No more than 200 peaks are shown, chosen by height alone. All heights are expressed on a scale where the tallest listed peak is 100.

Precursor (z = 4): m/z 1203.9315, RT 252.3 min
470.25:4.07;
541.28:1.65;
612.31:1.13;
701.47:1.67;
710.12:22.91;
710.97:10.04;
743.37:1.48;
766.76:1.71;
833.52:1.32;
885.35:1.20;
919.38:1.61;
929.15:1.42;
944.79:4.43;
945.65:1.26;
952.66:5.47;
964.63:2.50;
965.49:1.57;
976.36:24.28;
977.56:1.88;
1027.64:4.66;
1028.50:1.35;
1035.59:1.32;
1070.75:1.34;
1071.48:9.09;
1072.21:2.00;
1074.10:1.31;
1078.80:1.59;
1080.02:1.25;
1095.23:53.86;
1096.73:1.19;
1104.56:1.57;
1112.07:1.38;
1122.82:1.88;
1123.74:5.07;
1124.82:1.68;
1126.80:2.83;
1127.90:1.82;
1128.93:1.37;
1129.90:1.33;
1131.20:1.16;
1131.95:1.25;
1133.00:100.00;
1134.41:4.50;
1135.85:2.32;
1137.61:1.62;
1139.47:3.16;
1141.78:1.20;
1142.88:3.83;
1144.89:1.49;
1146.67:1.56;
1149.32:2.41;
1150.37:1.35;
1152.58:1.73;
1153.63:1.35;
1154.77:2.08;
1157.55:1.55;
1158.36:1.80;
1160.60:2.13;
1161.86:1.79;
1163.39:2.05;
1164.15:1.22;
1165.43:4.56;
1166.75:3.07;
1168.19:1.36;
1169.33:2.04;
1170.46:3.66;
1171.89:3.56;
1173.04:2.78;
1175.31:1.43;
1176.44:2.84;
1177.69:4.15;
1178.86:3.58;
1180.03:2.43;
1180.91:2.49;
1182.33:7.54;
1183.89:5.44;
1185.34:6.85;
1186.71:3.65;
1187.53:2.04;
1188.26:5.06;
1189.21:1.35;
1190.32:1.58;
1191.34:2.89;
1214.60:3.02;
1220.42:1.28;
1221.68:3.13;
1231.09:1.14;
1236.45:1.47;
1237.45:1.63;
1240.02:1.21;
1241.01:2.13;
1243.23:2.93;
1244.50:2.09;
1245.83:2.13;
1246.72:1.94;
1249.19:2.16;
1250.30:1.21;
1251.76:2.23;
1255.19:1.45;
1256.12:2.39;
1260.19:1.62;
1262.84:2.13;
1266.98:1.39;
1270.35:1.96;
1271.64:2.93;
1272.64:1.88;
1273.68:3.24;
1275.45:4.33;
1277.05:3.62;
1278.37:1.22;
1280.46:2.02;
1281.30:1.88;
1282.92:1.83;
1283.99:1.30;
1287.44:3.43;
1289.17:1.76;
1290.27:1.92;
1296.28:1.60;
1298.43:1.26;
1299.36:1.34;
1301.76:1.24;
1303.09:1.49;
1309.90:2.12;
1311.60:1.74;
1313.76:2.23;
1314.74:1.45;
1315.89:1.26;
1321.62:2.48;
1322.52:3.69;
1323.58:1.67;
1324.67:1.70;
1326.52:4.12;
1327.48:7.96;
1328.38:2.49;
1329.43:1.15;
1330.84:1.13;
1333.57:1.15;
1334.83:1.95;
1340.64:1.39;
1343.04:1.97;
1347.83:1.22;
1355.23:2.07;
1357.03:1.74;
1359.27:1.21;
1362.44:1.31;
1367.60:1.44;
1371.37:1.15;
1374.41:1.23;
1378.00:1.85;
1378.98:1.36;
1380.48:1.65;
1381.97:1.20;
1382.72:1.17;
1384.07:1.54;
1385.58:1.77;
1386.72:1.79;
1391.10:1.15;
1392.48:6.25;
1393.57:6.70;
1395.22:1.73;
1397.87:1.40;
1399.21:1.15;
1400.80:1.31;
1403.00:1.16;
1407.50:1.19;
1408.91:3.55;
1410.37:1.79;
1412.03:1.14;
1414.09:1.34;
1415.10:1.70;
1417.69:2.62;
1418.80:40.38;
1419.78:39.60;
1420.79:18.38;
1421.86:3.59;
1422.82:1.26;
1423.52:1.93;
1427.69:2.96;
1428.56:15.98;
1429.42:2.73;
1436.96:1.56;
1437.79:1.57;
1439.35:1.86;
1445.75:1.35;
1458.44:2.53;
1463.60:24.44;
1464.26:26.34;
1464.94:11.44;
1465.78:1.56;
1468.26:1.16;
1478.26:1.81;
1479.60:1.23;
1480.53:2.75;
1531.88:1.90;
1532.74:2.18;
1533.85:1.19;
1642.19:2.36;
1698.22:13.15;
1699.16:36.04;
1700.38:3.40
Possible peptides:
* (+229.16)-LGESTNAAK(+229.16)QAITQVVISRILMAAPGMAIPPFIMNTLEK(+229.16)	high
Molecular formula: C207[13C]12H370N51[15N]3O59S3
Backbone bonds with an ion: 4 of 38
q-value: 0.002
Protein: Sideroflexin-1 (Sfxn1, Q63965)
Position in protein: 215-253
Precursor neutral mass: 4811.697 Da
Order not fixed by the main ion series: L1-M22, P25-I29, P30-I33, M34-K39
Fragment matches:
mz,ion
710.12,y10++
964.63,y6
965.49,y6 M+1
976.36,b24+++
1313.76,b9-NH3
1314.74,b9-NH3 M+1
1392.48,b22++
1418.80,y10
1419.78,y10 M+1
1463.60,b24++
1698.22,b29++

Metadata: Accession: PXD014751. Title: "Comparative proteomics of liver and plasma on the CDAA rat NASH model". The sample derives from Rattus norvegicus. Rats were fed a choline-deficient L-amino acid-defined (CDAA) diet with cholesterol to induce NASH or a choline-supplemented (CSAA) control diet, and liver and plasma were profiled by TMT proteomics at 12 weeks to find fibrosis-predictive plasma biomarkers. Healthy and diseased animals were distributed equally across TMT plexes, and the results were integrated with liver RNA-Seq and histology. The sample: strain: Han Wistar (RjHan:WI); time: 12 weeks on diet; diet: CDAA and CSAA animals mixed in one TMT plex. Proteolytic enzyme: trypsin. Peptides were fragmented with CID and the spectra were recorded on Orbitrap Fusion Lumos. MS2 resolution: low (0.5 m/z tolerance).